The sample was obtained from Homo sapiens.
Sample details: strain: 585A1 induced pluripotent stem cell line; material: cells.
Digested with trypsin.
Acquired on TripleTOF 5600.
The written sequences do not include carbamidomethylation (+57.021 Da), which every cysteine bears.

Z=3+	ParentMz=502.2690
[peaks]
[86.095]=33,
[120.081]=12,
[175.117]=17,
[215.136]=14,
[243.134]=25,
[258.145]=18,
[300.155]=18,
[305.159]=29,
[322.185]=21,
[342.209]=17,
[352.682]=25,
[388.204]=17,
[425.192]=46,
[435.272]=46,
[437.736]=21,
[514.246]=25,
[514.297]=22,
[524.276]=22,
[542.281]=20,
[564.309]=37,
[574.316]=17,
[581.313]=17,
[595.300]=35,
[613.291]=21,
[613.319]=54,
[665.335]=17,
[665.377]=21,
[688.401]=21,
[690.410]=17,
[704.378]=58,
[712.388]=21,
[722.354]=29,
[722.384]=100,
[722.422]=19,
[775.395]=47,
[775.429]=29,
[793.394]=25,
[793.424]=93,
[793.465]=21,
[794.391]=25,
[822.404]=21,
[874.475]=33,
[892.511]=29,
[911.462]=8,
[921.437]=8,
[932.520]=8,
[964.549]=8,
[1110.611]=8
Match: EALEVAVAGTELFR
Posterior probability: 99%
Calculated monoisotopic mass: 1503.7933 Da; Explained intensity: 55%; Protein match: U3 small nucleolar RNA-associated protein 6 homolog (UTP6, Q9NYH9); Species: Homo sapiens; Measured neutral mass: 1503.785 Da
Ion assignments:
175.12 y1
322.19 y2
435.27 y3
564.31 y4
722.38 y6
793.42 y7
542.28 b5
613.32 b6
712.39 b7
305.16 y2-NH3
704.38 y6-H2O
388.20 y7-H2O^2
874.48 y8-H2O
437.74 y8-H2O^2
524.28 b5-H2O
595.30 b6-H2O
243.13 int(LE)
300.16 int(EVA)
86.10 imm(L/I)
120.08 imm(F)